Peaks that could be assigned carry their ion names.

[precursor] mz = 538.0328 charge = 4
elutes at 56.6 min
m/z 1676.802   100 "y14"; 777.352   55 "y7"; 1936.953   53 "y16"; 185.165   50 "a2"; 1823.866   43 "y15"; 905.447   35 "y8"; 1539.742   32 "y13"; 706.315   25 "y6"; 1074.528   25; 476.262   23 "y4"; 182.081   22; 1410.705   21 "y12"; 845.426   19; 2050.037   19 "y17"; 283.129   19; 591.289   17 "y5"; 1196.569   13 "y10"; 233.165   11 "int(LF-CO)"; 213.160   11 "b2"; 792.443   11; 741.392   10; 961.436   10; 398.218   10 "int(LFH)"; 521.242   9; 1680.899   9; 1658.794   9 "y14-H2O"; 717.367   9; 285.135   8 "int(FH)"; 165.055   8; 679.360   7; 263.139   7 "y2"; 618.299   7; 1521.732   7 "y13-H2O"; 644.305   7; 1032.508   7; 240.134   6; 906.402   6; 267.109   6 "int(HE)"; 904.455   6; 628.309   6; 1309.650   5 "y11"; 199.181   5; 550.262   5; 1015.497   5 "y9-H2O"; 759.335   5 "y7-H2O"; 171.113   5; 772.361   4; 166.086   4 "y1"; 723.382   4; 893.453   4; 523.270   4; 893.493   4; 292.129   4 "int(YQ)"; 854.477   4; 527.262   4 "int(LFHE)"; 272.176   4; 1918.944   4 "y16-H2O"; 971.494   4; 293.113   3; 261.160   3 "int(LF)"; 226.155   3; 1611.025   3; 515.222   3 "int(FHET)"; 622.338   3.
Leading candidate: VILFHETLYQKADDGRPF
Est. probability: 0.99
Mods: none; Chemical formula: C100H149N25O28; Precursor mass error: +0.8 ppm; Explained intensity: 69%; Cleavages seen: 15 of 17; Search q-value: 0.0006; From protein: Fructose-bisphosphate aldolase A (ALDOA, P04075); Protein's organism: Homo sapiens; Measured neutral mass: 2148.102 Da

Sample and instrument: Species listed for the study: Homo sapiens and Human immunodeficiency virus 1. Sample conditions: strain: CD4.221-C*12:02; material: B lymphoblastoid cells; treatment: HIV-1 NL4-3 PolV472A infection; genotype: virus Pol V472A mutant; time: 3 days post infection; extract: HLA class I peptides (W6/32 immunoprecipitation); fraction: even fraction pool. No protease step here; the peptides were measured undigested. Acquisition was done on Q Exactive HF.